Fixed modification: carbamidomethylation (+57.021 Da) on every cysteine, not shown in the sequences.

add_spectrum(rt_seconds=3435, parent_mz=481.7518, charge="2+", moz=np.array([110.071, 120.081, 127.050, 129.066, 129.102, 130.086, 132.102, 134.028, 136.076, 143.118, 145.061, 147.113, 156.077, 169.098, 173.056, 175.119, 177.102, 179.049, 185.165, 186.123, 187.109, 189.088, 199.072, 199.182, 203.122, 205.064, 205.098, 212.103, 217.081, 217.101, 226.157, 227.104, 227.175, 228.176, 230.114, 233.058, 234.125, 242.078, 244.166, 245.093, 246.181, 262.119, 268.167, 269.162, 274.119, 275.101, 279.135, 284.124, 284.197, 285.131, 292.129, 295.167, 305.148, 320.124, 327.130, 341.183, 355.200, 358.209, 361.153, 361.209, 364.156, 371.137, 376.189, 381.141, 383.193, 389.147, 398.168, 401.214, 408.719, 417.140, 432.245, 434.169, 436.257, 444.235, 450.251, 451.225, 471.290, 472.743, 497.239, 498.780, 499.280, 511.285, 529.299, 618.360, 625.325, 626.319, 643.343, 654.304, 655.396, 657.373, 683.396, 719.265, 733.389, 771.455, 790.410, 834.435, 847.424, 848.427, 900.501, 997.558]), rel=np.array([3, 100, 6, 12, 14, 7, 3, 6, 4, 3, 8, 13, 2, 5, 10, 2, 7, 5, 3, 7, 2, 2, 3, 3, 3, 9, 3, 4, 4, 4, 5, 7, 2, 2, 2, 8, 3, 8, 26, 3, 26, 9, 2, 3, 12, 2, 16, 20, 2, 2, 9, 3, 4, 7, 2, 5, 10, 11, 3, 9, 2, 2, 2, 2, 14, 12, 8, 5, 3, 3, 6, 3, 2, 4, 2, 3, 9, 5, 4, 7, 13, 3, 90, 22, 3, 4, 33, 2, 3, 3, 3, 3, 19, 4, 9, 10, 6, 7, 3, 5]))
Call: GATDFLNPK
Match confidence: near certain
Modified residues: none
Chemical formula: C43H67N11O14
Calculated monoisotopic mass: 961.4869 Da
Bonds covered: 7 of 8
Observed mass: 961.489 Da
Peptide ends: one end was not made by the enzyme
Peak identities: immonium F 120.08 | b2 129.07 | y1-H2O 129.10 | y1-NH3 130.09 | y1 147.11 | b3-H2O 212.10 | y2-H2O 226.16 | b3 230.11 | y2 244.17 | b4-H2O 327.13 | y3-NH3 341.18 | y3 358.21 | int(DFL) 376.19 | y7-H2O 2+ 408.72 | y8-H2O 2+ 444.24 | y4 471.29 | prec-H2O 2+ 472.74 | y5 618.36 | y6 733.39 | y7 834.44

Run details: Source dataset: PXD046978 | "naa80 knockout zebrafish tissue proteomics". The sample is from Danio rerio. Sample conditions: material: gut; genotype: wild type. The digestion used trypsin. Precursors were fragmented using HCD; instrument: Orbitrap Exploris 480.